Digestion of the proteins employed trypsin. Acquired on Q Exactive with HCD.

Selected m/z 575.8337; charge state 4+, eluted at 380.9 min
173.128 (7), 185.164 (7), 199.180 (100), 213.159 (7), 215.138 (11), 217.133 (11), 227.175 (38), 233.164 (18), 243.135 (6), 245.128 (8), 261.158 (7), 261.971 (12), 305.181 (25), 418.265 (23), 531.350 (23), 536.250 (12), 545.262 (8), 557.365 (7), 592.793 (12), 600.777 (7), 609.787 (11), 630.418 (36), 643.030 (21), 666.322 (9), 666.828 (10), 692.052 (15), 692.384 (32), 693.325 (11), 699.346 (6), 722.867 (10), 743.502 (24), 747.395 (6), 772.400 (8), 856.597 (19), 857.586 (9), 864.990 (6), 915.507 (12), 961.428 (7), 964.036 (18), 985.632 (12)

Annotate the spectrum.
185.164 is int IV-CO, 199.180 is a2, 213.159 is int IV, 215.138 is int EL-CO, 217.133 is int FP-CO, 227.175 is b2, 233.164 is int IF-CO, 243.135 is int EL, 245.128 is int FP, 261.158 is int IF, 305.181 is y3, 418.265 is y4, 531.350 is y5, 557.365 is y10²⁺, 630.418 is y6, 643.030 is y17³⁺, 692.052 is y18³⁺, 692.384 is y18³⁺ iso1, 722.867 is b12²⁺, 743.502 is y7, 864.990 is y15²⁺, 915.507 is y16²⁺, 964.036 is y17²⁺, 985.632 is y9

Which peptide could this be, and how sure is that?
  IIFPTQKDEDKELIVIIGTK [secure]

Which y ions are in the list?
y3, y4, y5, y6, y7, y9, y10, y15, y16, y17 and y18.

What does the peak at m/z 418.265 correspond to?
The peak at m/z 418.265 is y4: the last 4 residues (IGTK), charge 1+.

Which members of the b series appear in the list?
b2 and b12.

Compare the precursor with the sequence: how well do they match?
m/z calculated: 575.8333. Resulting error: +0.8 ppm.